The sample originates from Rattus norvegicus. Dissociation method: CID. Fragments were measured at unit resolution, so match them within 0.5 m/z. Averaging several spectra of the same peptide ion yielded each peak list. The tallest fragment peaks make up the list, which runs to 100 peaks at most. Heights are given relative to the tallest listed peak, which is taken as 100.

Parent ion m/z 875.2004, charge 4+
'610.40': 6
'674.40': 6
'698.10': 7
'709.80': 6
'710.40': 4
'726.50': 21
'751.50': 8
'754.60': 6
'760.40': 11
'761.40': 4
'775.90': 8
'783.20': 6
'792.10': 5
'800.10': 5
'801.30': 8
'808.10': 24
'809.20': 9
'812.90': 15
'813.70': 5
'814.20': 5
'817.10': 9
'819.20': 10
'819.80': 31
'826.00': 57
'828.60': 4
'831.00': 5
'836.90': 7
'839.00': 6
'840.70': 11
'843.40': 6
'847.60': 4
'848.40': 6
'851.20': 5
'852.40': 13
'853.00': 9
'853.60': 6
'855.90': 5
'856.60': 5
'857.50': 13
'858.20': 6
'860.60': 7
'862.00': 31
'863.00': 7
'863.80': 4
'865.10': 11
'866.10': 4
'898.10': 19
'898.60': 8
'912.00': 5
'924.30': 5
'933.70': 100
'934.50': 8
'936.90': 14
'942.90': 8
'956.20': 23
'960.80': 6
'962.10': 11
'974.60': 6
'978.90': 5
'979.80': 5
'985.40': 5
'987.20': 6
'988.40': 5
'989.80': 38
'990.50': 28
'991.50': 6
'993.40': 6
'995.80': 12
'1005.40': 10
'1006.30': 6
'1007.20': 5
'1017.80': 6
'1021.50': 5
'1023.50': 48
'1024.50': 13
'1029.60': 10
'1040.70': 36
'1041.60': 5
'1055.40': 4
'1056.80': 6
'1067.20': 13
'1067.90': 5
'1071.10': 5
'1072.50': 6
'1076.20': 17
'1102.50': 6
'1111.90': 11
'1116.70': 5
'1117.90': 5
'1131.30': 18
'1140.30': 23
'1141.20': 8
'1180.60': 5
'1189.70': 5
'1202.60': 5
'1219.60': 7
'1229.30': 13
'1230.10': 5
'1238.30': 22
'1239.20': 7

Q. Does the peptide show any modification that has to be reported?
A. No.

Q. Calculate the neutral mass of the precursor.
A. 3496.772 Da, where the mass equals 4 times (m/z − 1.00728).

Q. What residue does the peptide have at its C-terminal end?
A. Lysine, symbol K.

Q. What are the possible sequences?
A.
1. LDALTTGFGFPVGAATLADEVGIDVAQHVAEDLGK (0.99)

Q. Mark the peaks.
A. {"726.50": "y14(2+)", "840.70": "y16(2+)", "898.10": "y17(2+)", "933.70": "y18(2+)", "989.80": "y19(2+)", "1040.70": "y20(2+)", "1076.20": "y21(2+)", "1111.90": "y22(2+)", "1140.30": "y23(2+)", "1238.30": "y25(2+)", "826.00": "y25(3+)", "962.10": "y29(3+)", "995.80": "y30(3+)", "1023.50": "b10", "1219.60": "b12", "817.10": "b17(2+)", "852.40": "b18(2+)", "1229.30": "y25-18(2+)", "1005.40": "b10-18", "808.10": "b17-18(2+)", "760.40": "y23(3+) or b16(2+)", "1006.30": "b10-18+i", "1024.50": "b10+i"}

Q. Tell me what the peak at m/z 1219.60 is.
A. At m/z 1219.60: b12, corresponding to the first 12 residues (LDALTTGFGFPV), charge 1+.

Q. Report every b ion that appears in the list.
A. b10, b12, b17 and b18.